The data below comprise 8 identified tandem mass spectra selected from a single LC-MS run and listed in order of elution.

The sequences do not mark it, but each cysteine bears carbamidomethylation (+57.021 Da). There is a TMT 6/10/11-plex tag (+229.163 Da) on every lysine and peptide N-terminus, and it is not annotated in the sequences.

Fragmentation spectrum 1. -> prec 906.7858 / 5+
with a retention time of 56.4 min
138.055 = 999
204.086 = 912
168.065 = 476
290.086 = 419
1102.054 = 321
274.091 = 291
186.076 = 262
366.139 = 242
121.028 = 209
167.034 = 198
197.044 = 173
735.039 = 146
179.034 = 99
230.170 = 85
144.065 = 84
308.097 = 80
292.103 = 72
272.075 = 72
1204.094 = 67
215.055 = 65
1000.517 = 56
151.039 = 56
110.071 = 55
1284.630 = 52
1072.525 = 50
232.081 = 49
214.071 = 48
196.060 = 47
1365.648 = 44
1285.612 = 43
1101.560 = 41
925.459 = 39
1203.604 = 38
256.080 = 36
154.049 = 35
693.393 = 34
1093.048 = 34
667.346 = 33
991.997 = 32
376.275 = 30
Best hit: HTEQAEFHVSDN(HexNAc4Hex5NeuAc1NeuGc2)K isolated at M+2
Confidence in the match: 90%
Chemical formula: C176[13C]8H289N29[15N]2O99
Backbone bonds with an ion: 3 of 12
Identified fragments:
* 110.071 = H immonium
* 138.055 = HexNAc fragment
* 144.065 = HexNAc fragment
* 168.065 = HexNAc-2H2O
* 186.076 = HexNAc-H2O
* 204.086 = HexNAc
* 230.170 = whole tag
* 274.091 = NeuAc-H2O
* 290.086 = NeuGc-H2O
* 292.103 = NeuAc
* 308.097 = NeuGc
* 366.139 = HexHexNAc
* 376.275 = y1
* 667.346 = Y0³⁺
* 735.039 = Y1³⁺
* 925.459 = b6
* 1000.517 = Y0²⁺
* 1072.525 = b7
* 1102.054 = Y1²⁺
* 1203.604 = Y2²⁺
* 1284.630 = Y3²⁺
* 1365.648 = Y4²⁺

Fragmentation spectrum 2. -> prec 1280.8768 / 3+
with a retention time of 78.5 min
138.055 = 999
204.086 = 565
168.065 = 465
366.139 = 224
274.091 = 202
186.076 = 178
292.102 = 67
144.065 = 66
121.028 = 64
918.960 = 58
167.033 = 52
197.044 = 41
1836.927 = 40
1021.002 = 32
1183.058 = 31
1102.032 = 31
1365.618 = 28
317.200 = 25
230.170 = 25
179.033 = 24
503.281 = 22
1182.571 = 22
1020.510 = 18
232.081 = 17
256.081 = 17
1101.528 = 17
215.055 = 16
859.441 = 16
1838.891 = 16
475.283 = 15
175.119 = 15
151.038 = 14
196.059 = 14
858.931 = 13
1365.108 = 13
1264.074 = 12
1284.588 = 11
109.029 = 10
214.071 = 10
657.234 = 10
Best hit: SWPAVGN(HexNAc4Hex5NeuAc2)CSSAIR isolated at M+2
Confidence in the match: 90%
Chemical formula: C151[13C]4H249N26[15N]O82S
Backbone bonds with an ion: 4 of 12
Identified fragments:
* 138.055 = HexNAc fragment
* 144.065 = HexNAc fragment
* 168.065 = HexNAc-2H2O
* 175.119 = y1
* 186.076 = HexNAc-H2O
* 204.086 = HexNAc
* 230.170 = whole tag
* 274.091 = NeuAc-H2O
* 292.102 = NeuAc
* 317.200 = b1
* 366.139 = HexHexNAc
* 475.283 = a2
* 503.281 = b2
* 657.234 = HexHexNAcNeuAc
* 918.960 = Y1²⁺
* 1020.510 = Y2²⁺
* 1101.528 = b8
* 1182.571 = Y4²⁺
* 1836.927 = Y1

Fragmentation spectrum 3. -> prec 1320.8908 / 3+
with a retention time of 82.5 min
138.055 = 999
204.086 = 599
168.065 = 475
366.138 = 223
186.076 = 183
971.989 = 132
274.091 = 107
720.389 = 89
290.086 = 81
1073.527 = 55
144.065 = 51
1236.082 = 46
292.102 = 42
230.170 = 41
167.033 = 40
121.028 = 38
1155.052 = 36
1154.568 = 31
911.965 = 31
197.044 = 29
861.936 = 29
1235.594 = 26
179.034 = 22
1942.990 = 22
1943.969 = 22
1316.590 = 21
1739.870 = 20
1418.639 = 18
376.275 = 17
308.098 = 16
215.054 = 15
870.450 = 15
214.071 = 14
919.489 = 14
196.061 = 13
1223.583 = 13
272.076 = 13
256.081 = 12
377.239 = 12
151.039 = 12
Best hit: FGN(HexNAc4Hex5NeuAc1NeuGc1)WSAQPSCK
Confidence in the match: 90%
Chemical formula: C156[13C]8H256N24[15N]2O83S
Backbone bonds with an ion: 4 of 10
Identified fragments:
* 138.055 = HexNAc fragment
* 144.065 = HexNAc fragment
* 168.065 = HexNAc-2H2O
* 186.076 = HexNAc-H2O
* 204.086 = HexNAc
* 230.170 = whole tag
* 274.091 = NeuAc-H2O
* 290.086 = NeuGc-H2O
* 292.102 = NeuAc
* 308.098 = NeuGc
* 366.138 = HexHexNAc
* 376.275 = y1
* 377.239 = b1
* 720.389 = y4
* 870.450 = Y0²⁺
* 919.489 = y6
* 971.989 = Y1²⁺
* 1073.527 = Y2²⁺
* 1154.568 = Y3²⁺
* 1235.594 = Y4²⁺
* 1316.590 = Y5²⁺
* 1739.870 = Y0
* 1942.990 = Y1

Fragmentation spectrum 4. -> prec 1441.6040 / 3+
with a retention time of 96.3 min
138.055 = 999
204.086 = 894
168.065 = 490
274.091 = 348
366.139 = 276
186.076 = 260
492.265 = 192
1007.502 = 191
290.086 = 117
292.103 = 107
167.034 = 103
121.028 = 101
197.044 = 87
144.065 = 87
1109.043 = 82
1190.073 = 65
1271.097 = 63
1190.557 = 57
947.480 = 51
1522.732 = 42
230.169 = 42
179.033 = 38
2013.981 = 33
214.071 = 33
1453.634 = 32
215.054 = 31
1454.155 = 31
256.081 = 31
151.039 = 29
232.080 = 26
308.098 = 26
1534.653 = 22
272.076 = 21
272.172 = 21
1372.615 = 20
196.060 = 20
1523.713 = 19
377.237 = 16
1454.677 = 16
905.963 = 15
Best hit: FDPVTGEVN(HexNAc4Hex5NeuAc2NeuGc1)STYPR
Confidence in the match: 90%
Chemical formula: C173[13C]4H277N26[15N]O96
Backbone bonds with an ion: 3 of 13
Identified fragments:
* 138.055 = HexNAc fragment
* 144.065 = HexNAc fragment
* 168.065 = HexNAc-2H2O
* 186.076 = HexNAc-H2O
* 204.086 = HexNAc
* 230.169 = whole tag
* 272.172 = y2
* 274.091 = NeuAc-H2O
* 290.086 = NeuGc-H2O
* 292.103 = NeuAc
* 308.098 = NeuGc
* 366.139 = HexHexNAc
* 377.237 = b1
* 492.265 = b2
* 905.963 = Y0²⁺
* 1007.502 = Y1²⁺
* 1109.043 = Y2²⁺
* 1190.073 = Y3²⁺
* 1271.097 = Y4²⁺
* 1522.732 = b12-NH3
* 2013.981 = Y1

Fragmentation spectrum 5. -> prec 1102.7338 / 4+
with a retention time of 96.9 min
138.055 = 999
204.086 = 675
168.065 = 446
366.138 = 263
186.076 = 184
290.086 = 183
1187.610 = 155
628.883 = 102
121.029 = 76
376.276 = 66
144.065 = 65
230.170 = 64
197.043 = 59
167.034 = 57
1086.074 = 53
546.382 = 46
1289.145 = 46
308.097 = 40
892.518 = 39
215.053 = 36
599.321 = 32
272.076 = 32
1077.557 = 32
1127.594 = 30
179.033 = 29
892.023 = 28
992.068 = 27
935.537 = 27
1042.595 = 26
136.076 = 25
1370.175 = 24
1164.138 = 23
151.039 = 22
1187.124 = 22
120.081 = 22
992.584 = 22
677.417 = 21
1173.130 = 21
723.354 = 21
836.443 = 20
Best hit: SNYELN(HexNAc4Hex5NeuGc2)DTLSQMGIK
Confidence in the match: 90%
Chemical formula: C172[13C]8H293N27[15N]2O94S
Backbone bonds with an ion: 6 of 14
Identified fragments:
* 136.076 = Y immonium
* 138.055 = HexNAc fragment
* 144.065 = HexNAc fragment
* 168.065 = HexNAc-2H2O
* 186.076 = HexNAc-H2O
* 204.086 = HexNAc
* 230.170 = whole tag
* 290.086 = NeuGc-H2O
* 308.097 = NeuGc
* 366.138 = HexHexNAc
* 376.276 = y1
* 546.382 = y3
* 677.417 = y4
* 723.354 = b4
* 836.443 = b5
* 892.518 = y6
* 1086.074 = Y0²⁺
* 1187.610 = Y1²⁺
* 1289.145 = Y2²⁺
* 1370.175 = Y3²⁺

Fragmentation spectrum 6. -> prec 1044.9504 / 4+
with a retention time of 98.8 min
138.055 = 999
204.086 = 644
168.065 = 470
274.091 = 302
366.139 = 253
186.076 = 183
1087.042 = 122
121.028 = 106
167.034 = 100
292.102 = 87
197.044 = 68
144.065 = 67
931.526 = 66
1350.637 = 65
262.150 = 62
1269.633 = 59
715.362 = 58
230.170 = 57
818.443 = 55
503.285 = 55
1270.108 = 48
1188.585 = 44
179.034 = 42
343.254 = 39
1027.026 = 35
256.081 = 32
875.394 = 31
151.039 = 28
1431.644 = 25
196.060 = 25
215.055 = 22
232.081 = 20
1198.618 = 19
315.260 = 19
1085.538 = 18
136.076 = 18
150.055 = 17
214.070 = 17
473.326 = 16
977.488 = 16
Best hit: LCPDCPLLAPLN(HexNAc4Hex5NeuAc2)DSR isolated at M+2
Confidence in the match: 90%
Chemical formula: C165[13C]4H277N28[15N]O87S2
Backbone bonds with an ion: 7 of 14
Identified fragments:
* 138.055 = HexNAc fragment
* 144.065 = HexNAc fragment
* 168.065 = HexNAc-2H2O
* 186.076 = HexNAc-H2O
* 204.086 = HexNAc
* 230.170 = whole tag
* 262.150 = y2
* 274.091 = NeuAc-H2O
* 292.102 = NeuAc
* 315.260 = a1
* 343.254 = b1
* 366.139 = HexHexNAc
* 503.285 = b2
* 715.362 = b4
* 875.394 = b5
* 1085.538 = b7
* 1087.042 = Y1²⁺
* 1188.585 = Y2²⁺
* 1198.618 = b8
* 1350.637 = Y4²⁺
* 1431.644 = Y5²⁺

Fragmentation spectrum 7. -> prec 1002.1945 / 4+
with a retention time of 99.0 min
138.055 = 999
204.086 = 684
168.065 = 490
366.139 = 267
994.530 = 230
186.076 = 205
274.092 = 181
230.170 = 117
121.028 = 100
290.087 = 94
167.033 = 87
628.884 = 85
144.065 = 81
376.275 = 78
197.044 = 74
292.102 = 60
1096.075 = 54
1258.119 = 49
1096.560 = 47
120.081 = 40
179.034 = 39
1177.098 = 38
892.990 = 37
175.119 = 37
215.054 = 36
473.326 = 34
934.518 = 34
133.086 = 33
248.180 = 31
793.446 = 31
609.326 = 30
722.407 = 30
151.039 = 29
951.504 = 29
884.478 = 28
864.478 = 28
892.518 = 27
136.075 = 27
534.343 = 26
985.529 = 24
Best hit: TFMLAASWN(HexNAc4Hex5NeuAc1NeuGc1)GTK
Confidence in the match: 90%
Chemical formula: C160[13C]8H267N23[15N]2O83S
Backbone bonds with an ion: 7 of 11
Identified fragments:
* 120.081 = F immonium
* 138.055 = HexNAc fragment
* 144.065 = HexNAc fragment
* 168.065 = HexNAc-2H2O
* 186.076 = HexNAc-H2O
* 204.086 = HexNAc
* 230.170 = whole tag
* 274.092 = NeuAc-H2O
* 290.087 = NeuGc-H2O
* 292.102 = NeuAc
* 366.139 = HexHexNAc
* 376.275 = y1
* 534.343 = y3
* 609.326 = b3
* 722.407 = b4
* 793.446 = b5
* 864.478 = b6
* 892.990 = Y0²⁺
* 951.504 = b7
* 994.530 = Y1²⁺
* 1096.075 = Y2²⁺
* 1177.098 = Y3²⁺
* 1258.119 = Y4²⁺

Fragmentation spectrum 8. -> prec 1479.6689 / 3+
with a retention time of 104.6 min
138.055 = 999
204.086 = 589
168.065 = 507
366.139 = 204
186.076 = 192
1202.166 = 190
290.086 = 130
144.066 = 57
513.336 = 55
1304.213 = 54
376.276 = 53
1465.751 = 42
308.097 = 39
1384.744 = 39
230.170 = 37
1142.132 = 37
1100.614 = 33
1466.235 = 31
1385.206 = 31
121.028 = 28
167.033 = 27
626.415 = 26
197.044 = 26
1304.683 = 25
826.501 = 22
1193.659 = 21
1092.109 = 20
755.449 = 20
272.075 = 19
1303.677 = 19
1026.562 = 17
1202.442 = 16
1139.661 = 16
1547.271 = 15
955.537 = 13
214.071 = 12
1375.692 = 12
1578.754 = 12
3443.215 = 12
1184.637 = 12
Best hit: GLGFN(HexNAc4Hex5NeuGc2)LTELAEAEIHK
Confidence in the match: 90%
Chemical formula: C178[13C]8H300N28[15N]2O92
Backbone bonds with an ion: 8 of 15
Identified fragments:
* 138.055 = HexNAc fragment
* 144.066 = HexNAc fragment
* 168.065 = HexNAc-2H2O
* 186.076 = HexNAc-H2O
* 204.086 = HexNAc
* 230.170 = whole tag
* 290.086 = NeuGc-H2O
* 308.097 = NeuGc
* 366.139 = HexHexNAc
* 376.276 = y1
* 513.336 = y2
* 626.415 = y3
* 755.449 = y4
* 826.501 = y5
* 955.537 = y6
* 1026.562 = y7
* 1100.614 = Y0²⁺
* 1139.661 = y8
* 1202.166 = Y1²⁺
* 1303.677 = Y2²⁺
* 1384.744 = Y3²⁺
* 1465.751 = Y4²⁺

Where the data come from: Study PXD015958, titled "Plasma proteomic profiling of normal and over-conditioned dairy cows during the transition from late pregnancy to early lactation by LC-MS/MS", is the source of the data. Species of origin: Bos taurus. Conditions of this sample: strain: Holstein; material: blood plasma. The protein sample was treated with trypsin for digestion. MS used: Q Exactive Plus.